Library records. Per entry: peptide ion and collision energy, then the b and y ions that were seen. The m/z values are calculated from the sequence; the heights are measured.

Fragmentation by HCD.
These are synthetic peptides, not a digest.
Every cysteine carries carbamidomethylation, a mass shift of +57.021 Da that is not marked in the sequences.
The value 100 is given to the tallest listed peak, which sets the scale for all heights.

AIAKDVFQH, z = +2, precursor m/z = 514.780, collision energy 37
#1 (156.077 100) y1
#2 (185.128 26) b2
#3 (256.166 3) b3
#4 (284.135 8) y2
#5 (384.261 1) b4
#6 (387.201 6) y6^2+
#7 (422.719 5) y7^2+
#8 (431.204 15) y3
#9 (479.261 1) y8^2+
#10 (499.287 8) b5
#11 (530.272 8) y4
#12 (598.356 6) b6
#13 (645.299 21) y5
#14 (745.424 3) b7
#15 (773.394 11) y6
#16 (844.431 18) y7
#17 (873.483 1) b8

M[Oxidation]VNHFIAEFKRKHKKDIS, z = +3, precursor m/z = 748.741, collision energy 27
#1 (110.071 2) immonium H
#2 (247.111 6) b2
#3 (361.154 4) b3
#4 (462.256 8) y4
#5 (590.351 3) y5
#6 (643.888 14) y10^2+
#7 (708.410 5) y11^2+
#8 (727.410 100) y6
#9 (743.928 6) y12^2+
#10 (759.406 7) b12^2+
#11 (800.470 9) y13^2+
#12 (874.004 16) y14^2+
#13 (891.983 10) b14^2+
#14 (942.534 12) y15^2+
#15 (956.030 4) b15^2+
#16 (999.555 18) y16^2+

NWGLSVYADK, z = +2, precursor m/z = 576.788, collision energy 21
#1 (147.113 2) y1
#2 (262.140 3) y2
#3 (301.130 46) b2
#4 (333.177 4) y3
#5 (358.151 10) b3
#6 (471.235 5) b4
#7 (496.240 5) y4
#8 (519.766 16) y9^2+
#9 (558.267 1) b5
#10 (595.309 4) y5
#11 (682.341 24) y6
#12 (795.425 10) y7
#13 (852.446 100) y8
#14 (1038.526 2) y9

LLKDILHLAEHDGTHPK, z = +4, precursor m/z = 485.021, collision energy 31
#1 (147.113 33) y1
#2 (191.116 2) y3^2+
#3 (227.175 28) b2
#4 (244.166 100) y2
#5 (270.150 3) y5^2+
#6 (381.224 5) y3
#7 (396.193 16) y7^2+
#8 (414.539 9) y11^3+
#9 (417.266 7) b7^2+
#10 (452.234 4) y12^3+
#11 (470.297 15) b4
#12 (485.937 14) b13^3+
#13 (496.233 10) y9^2+
#14 (528.271 10) y14^3+
#15 (539.294 28) y5
#16 (552.775 16) y10^2+
#17 (565.306 20) b15^3+
#18 (570.969 30) y15^3+
#19 (583.381 9) b5
#20 (608.664 7) y16^3+
#21 (621.305 27) y11^2+
#22 (654.321 23) y6
#23 (677.847 15) y12^2+
#24 (696.465 6) b6
#25 (734.389 14) y13^2+
#26 (791.379 10) y7
#27 (791.902 26) y14^2+

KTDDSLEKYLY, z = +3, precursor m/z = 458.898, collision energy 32
#1 (182.081 100) y1
#2 (345.177 16) b3
#3 (460.204 22) b4
#4 (540.764 7) b9^2+
#5 (547.236 31) b5
#6 (586.324 10) y4
#7 (660.320 8) b6
#8 (715.366 17) y5
#9 (789.362 14) b7
#10 (917.457 15) b8

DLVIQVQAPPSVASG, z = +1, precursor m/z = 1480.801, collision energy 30
#1 (229.118 4) b2
#2 (328.187 12) b3
#3 (441.271 4) b4
#4 (517.262 3) y6
#5 (569.329 5) b5
#6 (614.314 100) y7
#7 (668.398 6) b6
#8 (685.352 7) y8
#9 (867.493 5) b8

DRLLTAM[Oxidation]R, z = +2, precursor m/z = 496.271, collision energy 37
#1 (175.119 100) y1
#2 (272.135 23) b2
#3 (385.219 7) b3
#4 (438.758 51) y7^2+
#5 (494.239 17) y4
#6 (498.303 10) b4
#7 (599.351 17) b5
#8 (607.323 10) y5
#9 (670.388 52) b6
#10 (720.407 7) y6

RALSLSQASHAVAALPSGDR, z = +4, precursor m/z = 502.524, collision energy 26
#1 (175.119 3) y1
#2 (266.130 55) y5^2+
#3 (322.672 2) y6^2+
#4 (347.167 4) y3
#5 (428.262 1) b4
#6 (431.574 1) b13^3+
#7 (434.199 17) y4
#8 (526.286 6) b10^2+
#9 (527.278 1) y16^3+
#10 (531.252 75) y5
#11 (541.346 1) b5
#12 (561.804 22) b11^2+
#13 (611.339 27) b12^2+
#14 (626.326 1) y13^2+
#15 (644.336 1) y6
#16 (646.857 69) b13^2+
#17 (682.376 100) b14^2+
#18 (715.373 1) y7
#19 (733.871 1) y15^2+
#20 (738.918 10) b15^2+
#21 (827.473 1) b8
#22 (914.505 1) b9

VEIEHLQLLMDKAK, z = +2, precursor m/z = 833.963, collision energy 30
#1 (147.113 24) y1
#2 (218.150 51) y2
#3 (229.118 100) b2
#4 (342.202 24) b3
#5 (346.245 58) y3
#6 (461.272 28) y4
#7 (471.245 11) b4
#8 (592.312 39) y5
#9 (598.845 68) y10^2+
#10 (608.304 61) b5
#11 (663.366 26) y11^2+
#12 (705.396 35) y6
#13 (719.908 60) y12^2+
#14 (721.388 62) b6
#15 (760.911 35) b13^2+
#16 (784.429 29) y13^2+
#17 (818.480 36) y7
#18 (849.446 55) b7
#19 (946.539 59) y8
#20 (962.531 56) b8
#21 (1059.623 66) y9
#22 (1075.615 53) b9
#23 (1196.682 49) y10
#24 (1206.655 19) b10
#25 (1321.682 36) b11
#26 (1325.725 24) y11
#27 (1438.809 11) y12

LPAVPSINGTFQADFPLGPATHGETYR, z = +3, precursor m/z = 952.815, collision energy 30
#1 (175.119 8) y1
#2 (211.144 42) b2
#3 (282.181 94) b3
#4 (338.182 4) y2
#5 (381.250 52) b4
#6 (381.680 6) y6^2+
#7 (432.204 6) y7^2+
#8 (439.230 12) y3
#9 (516.249 25) y9^2+
#10 (544.760 44) y10^2+
#11 (565.334 6) b6
#12 (568.273 5) y4
#13 (601.302 8) y11^2+
#14 (625.294 32) y5
#15 (649.828 68) y12^2+
#16 (678.419 5) b7
#17 (723.362 25) y13^2+
#18 (762.353 29) y6
#19 (780.876 2) y14^2+
#20 (792.461 5) b8
#21 (816.394 4) y15^2+
#22 (849.483 4) b9
#23 (863.401 20) y7
#24 (880.424 5) y16^2+
#25 (934.438 10) y8
#26 (950.531 13) b10
#27 (953.958 4) y17^2+
#28 (1004.482 2) y18^2+
#29 (1031.490 100) y9
#30 (1032.992 4) y19^2+
#31 (1088.512 73) y10
#32 (1090.014 8) y20^2+
#33 (1097.599 9) b11
#34 (1146.556 2) y21^2+
#35 (1190.072 5) y22^2+
#36 (1201.596 23) y11
#37 (1225.658 2) b12
#38 (1238.598 84) y23^2+
#39 (1288.132 2) y24^2+
#40 (1298.649 98) y12
#41 (1323.651 2) y25^2+
#42 (1411.722 12) b14
#43 (1445.717 29) y13
#44 (1558.790 4) b15
#45 (1560.744 11) y14
#46 (1631.781 7) y15
#47 (1759.840 2) y16

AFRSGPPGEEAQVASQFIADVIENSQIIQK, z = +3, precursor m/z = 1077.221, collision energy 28
#1 (147.113 33) y1
#2 (275.171 48) y2
#3 (375.214 13) b3
#4 (388.255 70) y3
#5 (501.340 35) y4
#6 (514.743 17) b10^2+
#7 (519.267 24) b5
#8 (550.262 22) b11^2+
#9 (614.291 53) b12^2+
#10 (616.320 24) b6
#11 (629.398 24) y5
#12 (663.826 48) b13^2+
#13 (699.344 52) b14^2+
#14 (742.860 26) b15^2+
#15 (806.889 48) b16^2+
#16 (830.473 56) y7
#17 (880.424 84) b17^2+
#18 (899.437 38) b9
#19 (936.966 15) b18^2+
#20 (959.516 77) y8
#21 (972.484 16) b19^2+
#22 (1028.480 45) b10
#23 (1029.998 15) b20^2+
#24 (1072.600 100) y9
#25 (1079.532 18) b21^2+
#26 (1099.517 24) b11
#27 (1171.668 24) y10
#28 (1227.575 44) b12
#29 (1257.617 16) b24^2+
#30 (1286.695 66) y11
#31 (1326.644 52) b13
#32 (1357.732 69) y12
#33 (1397.681 42) b14
#34 (1470.816 34) y13
#35 (1484.713 22) b15
#36 (1612.771 24) b16
#37 (1617.885 21) y14

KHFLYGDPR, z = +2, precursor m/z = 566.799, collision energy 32
#1 (175.119 9) y1
#2 (266.161 7) b2
#3 (272.172 100) y2
#4 (413.230 4) b3
#5 (444.220 1) y4
#6 (502.751 2) y8^2+
#7 (526.314 3) b4
#8 (607.283 2) y5
#9 (689.377 2) b5
#10 (720.367 4) y6
#11 (746.398 1) b6
#12 (861.425 13) b7
#13 (867.436 9) y7
#14 (1004.495 1) y8

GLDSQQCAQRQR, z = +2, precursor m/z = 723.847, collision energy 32
#1 (171.113 5) b2
#2 (175.119 12) y1
#3 (286.140 6) b3
#4 (303.178 5) y2
#5 (501.230 3) b5
#6 (572.762 4) b10^2+
#7 (581.281 100) y9^2+
#8 (638.794 4) y10^2+
#9 (1144.516 7) b10
#10 (1272.575 4) b11